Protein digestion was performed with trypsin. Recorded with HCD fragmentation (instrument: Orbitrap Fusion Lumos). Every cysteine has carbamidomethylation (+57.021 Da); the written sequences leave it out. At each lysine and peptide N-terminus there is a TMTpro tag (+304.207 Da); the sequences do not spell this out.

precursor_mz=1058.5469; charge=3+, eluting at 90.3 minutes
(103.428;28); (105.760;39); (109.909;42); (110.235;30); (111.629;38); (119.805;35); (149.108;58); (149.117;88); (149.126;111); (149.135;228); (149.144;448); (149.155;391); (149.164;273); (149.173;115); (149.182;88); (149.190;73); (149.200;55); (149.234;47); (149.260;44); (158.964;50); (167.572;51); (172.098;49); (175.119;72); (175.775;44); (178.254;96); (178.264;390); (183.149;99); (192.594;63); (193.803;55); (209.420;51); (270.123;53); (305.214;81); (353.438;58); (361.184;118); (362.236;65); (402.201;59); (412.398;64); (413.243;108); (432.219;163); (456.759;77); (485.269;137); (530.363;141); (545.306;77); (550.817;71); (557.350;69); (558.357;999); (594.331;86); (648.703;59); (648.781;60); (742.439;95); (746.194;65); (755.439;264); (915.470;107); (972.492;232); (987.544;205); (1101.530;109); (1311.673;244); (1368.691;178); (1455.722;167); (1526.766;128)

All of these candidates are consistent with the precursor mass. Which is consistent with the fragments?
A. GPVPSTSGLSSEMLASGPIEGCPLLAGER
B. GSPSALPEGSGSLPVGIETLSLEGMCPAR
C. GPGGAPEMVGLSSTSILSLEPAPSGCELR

Answer: A
The matched b and y ions number 16 for A, 2 for B and 2 for C.

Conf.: 99%
Assigned peaks:
558.36 b3
755.44 y7
1311.67 y12
972.49 y9
987.54 b8
1368.69 y13
1455.72 y14
432.22 y4
530.36 a3
1526.77 y15
361.18 y3
1101.53 y10
915.47 y8
742.44 b5
305.21 whole tag
545.31 y5
175.12 y1
362.24 b1